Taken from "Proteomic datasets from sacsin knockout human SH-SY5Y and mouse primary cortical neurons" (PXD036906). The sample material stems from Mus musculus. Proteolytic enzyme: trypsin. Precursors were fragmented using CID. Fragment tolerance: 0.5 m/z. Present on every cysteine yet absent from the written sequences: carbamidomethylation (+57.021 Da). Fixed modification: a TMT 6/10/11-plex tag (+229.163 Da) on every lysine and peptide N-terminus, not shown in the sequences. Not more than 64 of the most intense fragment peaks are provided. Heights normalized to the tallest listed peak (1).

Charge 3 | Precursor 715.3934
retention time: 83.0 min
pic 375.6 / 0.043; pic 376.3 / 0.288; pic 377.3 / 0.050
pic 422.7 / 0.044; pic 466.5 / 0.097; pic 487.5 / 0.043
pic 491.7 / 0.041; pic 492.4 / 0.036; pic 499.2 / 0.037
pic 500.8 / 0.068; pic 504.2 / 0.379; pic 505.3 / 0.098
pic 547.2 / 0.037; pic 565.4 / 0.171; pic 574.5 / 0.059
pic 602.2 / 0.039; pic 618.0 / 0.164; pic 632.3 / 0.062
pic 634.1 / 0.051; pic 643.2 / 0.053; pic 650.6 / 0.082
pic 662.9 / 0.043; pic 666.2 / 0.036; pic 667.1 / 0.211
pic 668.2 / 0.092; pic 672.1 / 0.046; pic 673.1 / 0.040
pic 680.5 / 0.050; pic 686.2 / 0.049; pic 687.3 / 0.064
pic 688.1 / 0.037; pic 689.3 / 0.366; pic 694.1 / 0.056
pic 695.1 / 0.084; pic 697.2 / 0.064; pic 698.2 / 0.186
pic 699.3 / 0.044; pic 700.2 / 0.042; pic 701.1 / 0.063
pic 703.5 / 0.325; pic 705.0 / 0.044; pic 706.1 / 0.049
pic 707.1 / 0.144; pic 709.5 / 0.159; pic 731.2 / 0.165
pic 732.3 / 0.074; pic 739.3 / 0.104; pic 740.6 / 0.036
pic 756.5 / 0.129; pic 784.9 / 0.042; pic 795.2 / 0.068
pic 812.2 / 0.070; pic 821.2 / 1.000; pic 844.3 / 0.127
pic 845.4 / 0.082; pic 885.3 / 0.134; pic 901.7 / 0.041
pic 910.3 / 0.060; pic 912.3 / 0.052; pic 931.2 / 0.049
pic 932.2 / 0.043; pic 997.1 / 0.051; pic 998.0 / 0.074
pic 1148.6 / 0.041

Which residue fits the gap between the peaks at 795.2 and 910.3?
Spacing 115.1 -> aspartate (D), residue mass 115.0.

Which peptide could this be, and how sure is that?
LAFAVLSSESDQYQK
Assignment confidence: confident, 99%

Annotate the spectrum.
376.3	y1
377.3	y1 iso1
466.5	b7²⁺
504.2	y2
505.3	y2 iso1
565.4	b9-H2O²⁺
618.0	b10²⁺
632.3	b4
650.6	y9²⁺
667.1	y3
668.2	y3 iso1
698.2	y10-H2O²⁺
707.1	y10²⁺
709.5	parent-H2O³⁺
731.2	b5
732.3	b5 iso1
739.3	b12²⁺
756.5	y11²⁺
795.2	y4
821.2	b13²⁺
844.3	b6
845.4	b6 iso1
885.3	b14²⁺
910.3	y5

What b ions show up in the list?
b4, b5, b6, b7, b10, b12, b13 and b14.